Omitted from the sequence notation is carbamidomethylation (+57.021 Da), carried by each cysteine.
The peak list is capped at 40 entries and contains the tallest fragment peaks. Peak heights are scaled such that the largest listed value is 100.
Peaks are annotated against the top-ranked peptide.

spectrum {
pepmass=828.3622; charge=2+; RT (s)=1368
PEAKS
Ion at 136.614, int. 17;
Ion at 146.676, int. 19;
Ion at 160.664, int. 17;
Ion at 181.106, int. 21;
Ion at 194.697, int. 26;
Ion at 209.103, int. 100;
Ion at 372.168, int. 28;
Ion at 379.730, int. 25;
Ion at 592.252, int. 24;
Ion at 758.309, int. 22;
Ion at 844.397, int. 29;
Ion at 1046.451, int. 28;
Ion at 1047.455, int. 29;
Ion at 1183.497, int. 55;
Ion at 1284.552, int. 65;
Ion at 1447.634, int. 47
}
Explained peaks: 844.397 [y(6)] | 1046.451 [y(8)] | 1183.497 [y(9)] | 592.252 [y(9)^2] | 1284.552 [y(10)] | 1447.634 [y(11)] | 209.103 [b(2)] | 372.168 [b(3)] | 181.106 [a(2)] | 1047.455 [y(8) 13C]
Call: AHYTHSDYQYSQR
Match confidence: 0.90
Modifications: none | Formula: C72H98N22O24 | Theoretical neutral mass: 1654.7124 Da | Mass error: -1.6 ppm | Explained intensity: 77% | Backbone bonds with an ion: 5 of 12 | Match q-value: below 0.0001 | Source protein: Plakophilin-2 (PKP2, Q99959) | Organism: Homo sapiens | Measured neutral mass: 1654.710 Da | Order not shown by the fragments: A1-H2, S6-D7, Y8-R13

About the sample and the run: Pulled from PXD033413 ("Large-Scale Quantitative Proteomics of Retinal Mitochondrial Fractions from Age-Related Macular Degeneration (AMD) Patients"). Sample from Homo sapiens. Proteolysis was carried out with trypsin. Instrument for these spectra: Orbitrap Fusion Lumos.